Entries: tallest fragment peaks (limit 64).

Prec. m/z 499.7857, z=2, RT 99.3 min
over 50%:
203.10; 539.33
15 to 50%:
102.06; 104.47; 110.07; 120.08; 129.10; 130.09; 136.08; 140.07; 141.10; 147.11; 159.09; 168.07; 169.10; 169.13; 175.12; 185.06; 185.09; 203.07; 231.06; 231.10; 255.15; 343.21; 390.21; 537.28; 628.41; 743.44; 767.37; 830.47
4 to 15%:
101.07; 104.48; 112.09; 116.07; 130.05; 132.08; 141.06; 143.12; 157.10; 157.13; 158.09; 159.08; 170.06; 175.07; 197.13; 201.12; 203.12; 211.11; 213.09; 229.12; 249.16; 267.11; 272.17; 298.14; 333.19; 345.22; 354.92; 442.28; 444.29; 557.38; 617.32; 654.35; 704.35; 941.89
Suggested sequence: APSDALVAVR
Confidence: confident, 99%
Not ruled out: -
Mods: none
Calculated monoisotopic mass: 997.5556 Da
Mass error: +1.2 ppm
Matched intensity: 18%
Bonds covered: 7 of 9
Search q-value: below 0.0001
Protein: ABC transporter, substrate-binding protein, family 3 (L490_2847, A0ABR4RBY1)
Taxon: Bordetella bronchiseptica
Observed mass: 997.557 Da
Ion assignments: 175.12 y1, 830.47 y8, 141.10 a2, 743.44 y7, 169.10 b2, 628.41 y6, 444.29 y4, 557.38 y5, 112.09 immonium R-17, 158.09 y1-17, 345.22 y3

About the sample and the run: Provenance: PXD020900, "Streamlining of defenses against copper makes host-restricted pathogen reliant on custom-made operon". In terms of species, the sample is from Bordetella bronchiseptica. Experimental condition: material: cells; medium: Stainer-Scholte medium. enzyme=trypsin. Spectrometer: Q Exactive.